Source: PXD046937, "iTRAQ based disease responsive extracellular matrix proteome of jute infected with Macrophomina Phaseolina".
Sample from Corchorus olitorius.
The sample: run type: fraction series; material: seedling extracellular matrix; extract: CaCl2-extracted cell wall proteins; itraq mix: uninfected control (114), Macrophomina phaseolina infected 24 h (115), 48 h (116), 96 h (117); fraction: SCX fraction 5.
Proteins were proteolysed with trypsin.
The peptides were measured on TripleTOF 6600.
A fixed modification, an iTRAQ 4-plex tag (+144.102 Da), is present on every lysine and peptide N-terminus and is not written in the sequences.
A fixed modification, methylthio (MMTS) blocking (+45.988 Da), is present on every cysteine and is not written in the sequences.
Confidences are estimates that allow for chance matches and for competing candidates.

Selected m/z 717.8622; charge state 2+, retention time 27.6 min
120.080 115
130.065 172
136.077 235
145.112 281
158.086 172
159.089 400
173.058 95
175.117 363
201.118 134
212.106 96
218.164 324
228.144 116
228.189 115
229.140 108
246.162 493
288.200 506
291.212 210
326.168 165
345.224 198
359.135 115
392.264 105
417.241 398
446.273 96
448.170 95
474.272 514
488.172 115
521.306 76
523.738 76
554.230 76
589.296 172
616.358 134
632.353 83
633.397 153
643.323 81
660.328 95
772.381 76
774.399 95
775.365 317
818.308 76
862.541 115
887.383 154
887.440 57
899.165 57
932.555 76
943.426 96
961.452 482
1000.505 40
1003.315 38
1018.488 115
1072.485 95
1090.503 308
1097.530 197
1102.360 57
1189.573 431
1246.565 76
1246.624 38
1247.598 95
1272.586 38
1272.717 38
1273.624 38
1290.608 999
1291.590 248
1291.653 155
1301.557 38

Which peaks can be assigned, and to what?
175.117: y1 +R
288.200: y2 +I
417.241: y3 +E
589.296: y5 +GD
775.365: y6 +W
961.452: y7 +W
1090.503: y8 +E
1189.573: y9 +V
246.162: b1 +T
345.224: b2 +V
474.272: b3 +E
660.328: b4 +W
1018.488: b7 +WGD
158.086: y1-NH3
943.426: y7-H2O
1072.485: y8-H2O
218.164: a1
446.273: a3
632.353: a4
173.058: int. GD
359.135: int. WGD
488.172: int. WGDE
159.089: imm(W)
145.112: cleaved tag

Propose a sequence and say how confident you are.
TVEWWGDEIR (high, 99%)

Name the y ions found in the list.
y1, y2, y3, y5, y6, y7, y8 and y9.